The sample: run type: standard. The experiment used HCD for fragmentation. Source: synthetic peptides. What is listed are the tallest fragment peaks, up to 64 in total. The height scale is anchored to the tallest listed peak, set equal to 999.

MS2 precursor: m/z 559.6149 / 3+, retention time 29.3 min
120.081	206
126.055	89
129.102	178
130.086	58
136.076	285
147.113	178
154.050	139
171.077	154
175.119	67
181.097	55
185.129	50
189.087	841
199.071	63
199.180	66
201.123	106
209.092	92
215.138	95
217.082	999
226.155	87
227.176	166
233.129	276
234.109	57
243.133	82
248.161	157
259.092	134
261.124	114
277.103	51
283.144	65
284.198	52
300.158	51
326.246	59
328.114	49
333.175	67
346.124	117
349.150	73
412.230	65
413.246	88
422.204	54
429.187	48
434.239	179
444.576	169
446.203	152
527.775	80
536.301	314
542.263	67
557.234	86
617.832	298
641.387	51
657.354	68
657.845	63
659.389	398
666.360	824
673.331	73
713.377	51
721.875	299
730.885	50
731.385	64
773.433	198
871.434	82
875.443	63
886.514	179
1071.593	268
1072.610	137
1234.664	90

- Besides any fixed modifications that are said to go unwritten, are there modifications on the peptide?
  No, there is none to report.

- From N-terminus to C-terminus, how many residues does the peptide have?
  Peptide length = 14 residues.

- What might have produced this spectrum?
  1. SEEPYGQLNPKWTK [99%]

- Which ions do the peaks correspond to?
  y1-H2O+ at 129.102, y1-NH3+ at 130.086, immonium Y at 136.076, y1+ at 147.113, a2+ at 189.087, b2-H2O+ at 199.071, b2+ at 217.082, internal PK at 226.155, internal PY-CO at 233.129, y2+ at 248.161, internal EE at 259.092, internal PY at 261.124, b3-H2O+ at 328.114, b3+ at 346.124, internal YGQ at 349.150, y3+ at 434.239, y11+++ at 444.576, internal PYGQ at 446.203, y9++ at 536.301, y10++ at 617.832, y11-H2O++ at 657.354, y11-NH3++ at 657.845, y5+ at 659.389, y11++ at 666.360, internal PYGQLN at 673.331, y12-H2O++ at 721.875, y12++ at 730.885, y12++ isotope at 731.385, y6+ at 773.433, y7+ at 886.514, y9+ at 1071.593, y10+ at 1234.664